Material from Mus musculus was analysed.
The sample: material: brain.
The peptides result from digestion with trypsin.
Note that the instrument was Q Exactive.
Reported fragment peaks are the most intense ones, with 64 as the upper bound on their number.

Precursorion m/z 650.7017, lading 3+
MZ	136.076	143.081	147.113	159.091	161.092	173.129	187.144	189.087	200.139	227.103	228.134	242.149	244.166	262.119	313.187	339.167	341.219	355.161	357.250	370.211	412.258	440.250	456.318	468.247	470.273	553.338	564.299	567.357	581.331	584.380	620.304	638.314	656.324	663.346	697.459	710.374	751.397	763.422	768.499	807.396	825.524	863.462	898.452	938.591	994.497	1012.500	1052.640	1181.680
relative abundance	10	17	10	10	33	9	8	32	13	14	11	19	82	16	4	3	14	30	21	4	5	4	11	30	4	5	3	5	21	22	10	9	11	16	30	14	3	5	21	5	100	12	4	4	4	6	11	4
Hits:
1. STPEQLIENLGAIQVLPK [99%]
Mods: none | Calculated monoisotopic mass: 1949.0833 Da | Precursor mass error: -0.0 ppm | Share of listed intensity explained: 81% | Protein match: Voltage-gated potassium channel subunit beta-1 (Kcnab1, P63143) | Residues: 359-376 | Specificity: one end was not made by the enzyme
Annotated peaks: y1 = 147.113, a2 = 161.092, b2 = 189.087, NL-CO internal = 200.139, PE internal = 227.103, NL internal = 228.134, QL internal = 242.149, y2 = 244.166, AIQ internal = 313.187, IQV internal = 341.219, PEQ internal = 355.161, y3 = 357.250, GAIQ internal = 370.211, AIQV internal = 412.258, y4 = 456.318, PEQL internal = 468.247, y5-NH3 = 567.357, PEQLI internal = 581.331, y5 = 584.380, b6-H2O = 638.314, b6 = 656.324, y6 = 697.459, PEQLIE internal = 710.374, b7-H2O = 751.397, y7 = 768.499, y8 = 825.524, b8 = 898.452, b9-H2O = 994.497, b9 = 1012.500, y10 = 1052.640, y11 = 1181.680